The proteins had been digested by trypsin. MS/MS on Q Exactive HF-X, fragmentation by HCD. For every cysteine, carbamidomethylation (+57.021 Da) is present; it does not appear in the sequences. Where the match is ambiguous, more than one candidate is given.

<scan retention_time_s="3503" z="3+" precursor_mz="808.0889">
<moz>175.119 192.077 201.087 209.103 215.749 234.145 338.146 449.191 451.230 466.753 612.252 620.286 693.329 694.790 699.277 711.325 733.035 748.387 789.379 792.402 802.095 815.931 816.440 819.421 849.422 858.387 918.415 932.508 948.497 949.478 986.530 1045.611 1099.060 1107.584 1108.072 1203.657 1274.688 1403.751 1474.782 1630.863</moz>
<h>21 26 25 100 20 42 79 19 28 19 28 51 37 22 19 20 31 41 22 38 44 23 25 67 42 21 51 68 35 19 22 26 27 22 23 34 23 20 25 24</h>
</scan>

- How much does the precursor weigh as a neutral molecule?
  2421.245 Da, i.e. (m/z − 1.00728) × 3.

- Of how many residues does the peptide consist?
  24 residues in total.

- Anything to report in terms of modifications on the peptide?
  No.

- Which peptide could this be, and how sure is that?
  AHEINQVGVAEASAILAKGEAESK [near certain]

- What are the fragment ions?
  int AE 201.087
b(2) 209.103
y(2) 234.145
b(3) 338.146
b(4) 451.230
y(9)^2 466.753
y(6) 620.286
b(6) 693.329
y(7) 748.387
b(7) 792.402
prec-18^3 802.095
y(17)^2 815.931
y(8) 819.421
b(8) 849.422
y(9) 932.508
b(9) 948.497
y(20)^2 986.530
y(22)-17^2 1099.060
y(22)^2 1107.584
y(12) 1203.657
y(13) 1274.688
y(14) 1403.751
y(15) 1474.782
y(17) 1630.863

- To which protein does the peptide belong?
  Band 7 domain-containing protein (Esi_0045_0066, D7G1I4), residues 323 to 346.